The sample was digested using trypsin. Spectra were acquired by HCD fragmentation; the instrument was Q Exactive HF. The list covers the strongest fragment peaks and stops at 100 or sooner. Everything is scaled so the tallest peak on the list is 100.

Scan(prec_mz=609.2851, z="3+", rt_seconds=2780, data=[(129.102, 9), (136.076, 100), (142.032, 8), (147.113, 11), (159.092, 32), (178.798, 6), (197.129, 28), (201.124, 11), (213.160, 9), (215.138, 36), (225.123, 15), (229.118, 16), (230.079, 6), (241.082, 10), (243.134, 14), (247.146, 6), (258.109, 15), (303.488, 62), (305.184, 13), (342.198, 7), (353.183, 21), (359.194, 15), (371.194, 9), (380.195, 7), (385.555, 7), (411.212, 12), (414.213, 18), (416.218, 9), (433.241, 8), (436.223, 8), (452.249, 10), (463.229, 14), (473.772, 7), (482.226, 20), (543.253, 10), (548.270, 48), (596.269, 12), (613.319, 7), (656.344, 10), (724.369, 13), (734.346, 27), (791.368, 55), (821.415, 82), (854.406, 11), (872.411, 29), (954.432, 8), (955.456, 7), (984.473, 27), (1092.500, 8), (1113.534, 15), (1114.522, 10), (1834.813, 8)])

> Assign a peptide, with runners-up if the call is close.
YLHELTDYGWDQSAK - very strong, 99%

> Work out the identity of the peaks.
147.113	y1
305.184	y3
433.241	y4
548.270	y5
734.346	y6
791.368	y7
954.432	y8
414.213	b3
543.253	b4
656.344	b5
872.411	b7
1092.500	b9
129.102	y1-H2O
201.124	y2-NH3
416.218	y4-NH3
854.406	b7-H2O
197.129	int LT-H2O
215.138	int LT
225.123	int EL-H2O
243.134	int EL
380.195	int LHE
136.076	Y immonium
159.092	W immonium

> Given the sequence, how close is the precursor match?
The calculated m/z comes out at 609.2846, for an error of +0.9 ppm.

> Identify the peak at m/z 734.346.
Ion: y6. m/z: 734.346. Corresponds to the last 6 residues (WDQSAK), charge 1+.

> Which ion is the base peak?
That's Y immonium at m/z 136.076, in other words the immonium ion of tyrosine.

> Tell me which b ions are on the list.
b3, b4, b5, b7 and b9.